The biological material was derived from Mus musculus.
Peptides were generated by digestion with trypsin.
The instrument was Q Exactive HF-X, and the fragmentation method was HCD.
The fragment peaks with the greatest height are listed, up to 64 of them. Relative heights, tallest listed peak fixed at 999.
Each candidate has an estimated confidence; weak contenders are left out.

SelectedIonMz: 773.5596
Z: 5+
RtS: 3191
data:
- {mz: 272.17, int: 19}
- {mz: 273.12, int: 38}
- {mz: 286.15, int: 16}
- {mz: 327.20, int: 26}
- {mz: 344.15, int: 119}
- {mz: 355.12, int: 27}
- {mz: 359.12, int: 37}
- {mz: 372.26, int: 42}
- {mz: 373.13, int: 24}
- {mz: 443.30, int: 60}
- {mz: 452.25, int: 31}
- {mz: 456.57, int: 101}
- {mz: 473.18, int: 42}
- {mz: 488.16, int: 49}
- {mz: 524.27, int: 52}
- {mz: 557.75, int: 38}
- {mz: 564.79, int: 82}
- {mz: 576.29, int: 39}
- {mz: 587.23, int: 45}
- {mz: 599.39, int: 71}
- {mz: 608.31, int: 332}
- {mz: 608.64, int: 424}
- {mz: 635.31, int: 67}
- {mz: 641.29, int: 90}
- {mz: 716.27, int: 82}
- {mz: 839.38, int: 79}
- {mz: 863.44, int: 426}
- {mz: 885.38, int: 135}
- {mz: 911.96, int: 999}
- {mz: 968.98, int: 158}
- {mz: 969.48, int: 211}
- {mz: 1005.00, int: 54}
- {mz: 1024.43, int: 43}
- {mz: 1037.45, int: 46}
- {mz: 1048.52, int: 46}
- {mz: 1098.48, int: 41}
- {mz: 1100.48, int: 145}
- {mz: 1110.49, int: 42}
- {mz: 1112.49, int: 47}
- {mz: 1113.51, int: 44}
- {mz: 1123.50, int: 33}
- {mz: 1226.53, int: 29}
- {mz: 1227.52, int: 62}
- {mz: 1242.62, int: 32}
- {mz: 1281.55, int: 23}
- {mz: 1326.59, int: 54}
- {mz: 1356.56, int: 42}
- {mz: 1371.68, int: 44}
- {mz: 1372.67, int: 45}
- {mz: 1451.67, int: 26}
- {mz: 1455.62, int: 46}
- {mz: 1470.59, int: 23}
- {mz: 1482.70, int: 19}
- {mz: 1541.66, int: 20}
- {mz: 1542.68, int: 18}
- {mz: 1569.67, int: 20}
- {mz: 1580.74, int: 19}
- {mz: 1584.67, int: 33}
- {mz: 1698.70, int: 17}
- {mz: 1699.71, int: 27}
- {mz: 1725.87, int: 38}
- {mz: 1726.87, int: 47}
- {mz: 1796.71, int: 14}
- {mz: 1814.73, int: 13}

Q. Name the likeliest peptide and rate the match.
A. DLDENEVERPEEENASANPPSGIEEEAAENGVAKPK [firm, 99%]

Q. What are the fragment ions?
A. int NAS 273.12; int ER 286.15; b3 344.15; int ENE-H2O 355.12; int DEN 359.12; y3 372.26; int ENE 373.13; y4 443.30; int PPSGI 452.25; int DENE 488.16; b5 587.23; y6 599.39; y18+++ 608.31; y18+++ isotope 608.64; b6 716.27; y17++ 863.44; b15++ 885.38; y18++ 911.96; y19++ 968.98; y19++ isotope 969.48; b9 1100.48; y12 1242.62; b11 1326.59; y13 1371.68; y13 isotope 1372.67; b12 1455.62; b13 1584.67; b14 1698.70; b14 isotope 1699.71; y17 1725.87; y17 isotope 1726.87